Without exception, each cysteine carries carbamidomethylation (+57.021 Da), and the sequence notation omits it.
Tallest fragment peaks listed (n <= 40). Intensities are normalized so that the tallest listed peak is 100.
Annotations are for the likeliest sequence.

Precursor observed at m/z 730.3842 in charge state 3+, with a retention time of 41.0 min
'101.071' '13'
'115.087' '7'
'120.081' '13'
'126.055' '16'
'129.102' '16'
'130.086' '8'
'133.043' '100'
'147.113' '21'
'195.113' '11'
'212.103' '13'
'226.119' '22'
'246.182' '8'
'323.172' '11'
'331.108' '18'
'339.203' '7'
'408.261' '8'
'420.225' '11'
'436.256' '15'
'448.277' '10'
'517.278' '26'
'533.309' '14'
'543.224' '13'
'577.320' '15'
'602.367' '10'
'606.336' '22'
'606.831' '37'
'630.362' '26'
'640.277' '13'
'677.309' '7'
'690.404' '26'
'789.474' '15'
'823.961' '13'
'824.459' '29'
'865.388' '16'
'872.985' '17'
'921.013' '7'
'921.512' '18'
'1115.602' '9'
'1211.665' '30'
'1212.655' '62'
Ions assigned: y1 = 147.11, y2 = 246.18, y4 = 448.28, y5 = 577.32, y6 = 690.40, y7 = 789.47, y11 = 1211.67, y11++ = 606.34, y15++ = 823.96, y17++ = 921.01, b5 = 543.22, b6 = 640.28, b8 = 865.39, y1-H2O = 129.10, y1-NH3 = 130.09, b3-H2O = 331.11, PPQ internal = 323.17, PQI internal = 339.20, PPPQ internal = 420.23, PPQI internal = 436.26, PPPPQ internal = 517.28, PPPQI internal = 533.31, PPPPQI internal = 630.36, Q immonium = 101.07, C(cam) immonium = 133.04
ID: TSCPPPPQIPNT[-18.0106]QVIETTVK (prob. 80%)
Neutral mass: 2188.131 Da

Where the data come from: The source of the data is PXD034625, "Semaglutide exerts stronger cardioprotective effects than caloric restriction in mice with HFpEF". Species sampled: Mus musculus. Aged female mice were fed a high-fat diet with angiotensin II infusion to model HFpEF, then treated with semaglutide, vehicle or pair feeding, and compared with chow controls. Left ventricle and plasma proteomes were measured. Sample details: material: blood plasma. The peptides result from digestion with trypsin. Precursors were fragmented using HCD.